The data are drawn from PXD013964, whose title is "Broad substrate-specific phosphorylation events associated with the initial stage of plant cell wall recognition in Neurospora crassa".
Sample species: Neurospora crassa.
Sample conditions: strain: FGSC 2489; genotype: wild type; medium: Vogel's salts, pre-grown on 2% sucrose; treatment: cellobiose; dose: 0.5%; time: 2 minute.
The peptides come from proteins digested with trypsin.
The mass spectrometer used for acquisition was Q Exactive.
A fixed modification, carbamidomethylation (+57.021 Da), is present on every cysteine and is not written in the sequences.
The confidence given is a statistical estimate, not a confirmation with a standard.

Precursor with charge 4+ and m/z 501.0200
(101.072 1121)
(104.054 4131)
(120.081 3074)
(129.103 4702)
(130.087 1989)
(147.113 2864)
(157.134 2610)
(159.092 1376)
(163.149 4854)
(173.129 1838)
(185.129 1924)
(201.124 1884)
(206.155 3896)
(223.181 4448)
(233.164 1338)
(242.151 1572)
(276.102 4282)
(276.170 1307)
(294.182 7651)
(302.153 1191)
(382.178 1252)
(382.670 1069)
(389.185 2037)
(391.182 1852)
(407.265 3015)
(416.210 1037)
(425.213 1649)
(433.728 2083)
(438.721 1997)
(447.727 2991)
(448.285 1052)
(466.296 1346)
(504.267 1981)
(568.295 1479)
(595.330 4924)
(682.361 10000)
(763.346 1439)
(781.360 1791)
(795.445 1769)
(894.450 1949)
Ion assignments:
y1: 147.113
y2: 294.182
y3: 407.265
y5: 595.330
y6: 682.361
y7: 795.445
b8: 781.360
b8++: 391.182
b9: 894.450
b9++: 447.727
b10++: 504.267
b12++: 568.295
y1-H2O: 129.103
y1-NH3: 130.087
y2-H2O: 276.170
b8-H2O: 763.346
b8-H2O++: 382.178
b8-NH3++: 382.670
b9-H2O++: 438.721
internal-LA-CO: 157.134
internal-SI-CO: 173.129
internal-LA: 185.129
internal-SI: 201.124
internal-LAG: 242.151
internal-SGM: 276.102
internal-GML: 302.153
internal-LSGM: 389.185
imm(M): 104.054
imm(F): 120.081
Assignment: GKHDAANSILAGALSGMLFK [0.99]
Elemental formula: C88H145N25O26S
Calculated mass: 2000.0513 Da
Mass error: -0.2 ppm
Bonds covered: 10 of 19
Source protein: Mitochondrial import inner membrane translocase subunit tim23 (tim23, U9W395)
Residues: 180-199
Protein's organism: Neurospora crassa
Precursor neutral mass: 2000.051 Da
Order taken from the database: G1-S8, A11-G12, G16-M17